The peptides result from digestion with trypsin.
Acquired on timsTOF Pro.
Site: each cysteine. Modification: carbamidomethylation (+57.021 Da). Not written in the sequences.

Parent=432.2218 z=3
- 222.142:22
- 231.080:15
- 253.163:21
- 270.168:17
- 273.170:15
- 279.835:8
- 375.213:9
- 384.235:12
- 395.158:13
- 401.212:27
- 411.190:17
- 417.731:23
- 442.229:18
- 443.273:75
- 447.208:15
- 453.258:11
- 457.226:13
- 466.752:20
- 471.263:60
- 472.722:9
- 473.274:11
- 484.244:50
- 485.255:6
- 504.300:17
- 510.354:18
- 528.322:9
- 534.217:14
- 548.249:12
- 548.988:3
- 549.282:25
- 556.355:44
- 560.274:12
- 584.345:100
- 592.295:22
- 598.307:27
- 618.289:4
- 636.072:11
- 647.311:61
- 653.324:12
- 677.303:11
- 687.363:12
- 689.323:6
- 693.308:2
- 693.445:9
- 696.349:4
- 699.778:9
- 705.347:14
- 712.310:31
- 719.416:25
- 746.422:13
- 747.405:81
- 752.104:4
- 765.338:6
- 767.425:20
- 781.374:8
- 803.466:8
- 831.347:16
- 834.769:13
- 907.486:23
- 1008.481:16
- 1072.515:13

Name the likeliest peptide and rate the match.
LRNSLYM(+15.99)EPR
Probability: 99%
Next best: none

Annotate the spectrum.
253.163 b2-NH3
384.235 b3
401.212 y3
447.208 y7-H2O^2
453.258 b4-H2O
471.263 b4
484.244 y4-CH4SO
548.249 y4
556.355 a5
584.345 b5
647.311 y5-CH4SO
693.308 y5-H2O
719.416 a6
747.405 b6

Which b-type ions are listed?
b3, b4, b5 and b6.

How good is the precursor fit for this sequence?
From the calculated m/z, 432.2239, an error of -4.9 ppm follows.